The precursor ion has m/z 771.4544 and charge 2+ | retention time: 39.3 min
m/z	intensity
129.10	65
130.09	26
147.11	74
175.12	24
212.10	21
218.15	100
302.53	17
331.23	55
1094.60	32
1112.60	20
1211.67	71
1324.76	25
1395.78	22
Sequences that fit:
1) LNRVTEGLGATVLAK [probable, 90%]
Modified residues: none; Molecular formula: C67H120N20O21; Monoisotopic mass: 1540.8937 Da; Mass error: +0.4 ppm; Intensity explained: 89%; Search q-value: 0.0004; Protein: Cysteine synthase A (cysK, A0ACD4B229); Residues: 20-34; Precursor neutral mass: 1540.894 Da; Order not shown by the fragments: L1-T11
Fragment annotation:
129.10: y1-H2O
130.09: y1-NH3
147.11: y1
218.15: y2
331.23: y3
1094.60: b11-H2O
1112.60: b11
1211.67: b12
1324.76: b13
1395.78: b14

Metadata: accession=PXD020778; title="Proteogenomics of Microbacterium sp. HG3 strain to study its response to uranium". The sample analysed here came from Microbacterium sp. Sample details: strain: HG3. Enzyme used for proteolysis: trypsin. Tandem mass spectra were obtained on Q Exactive HF.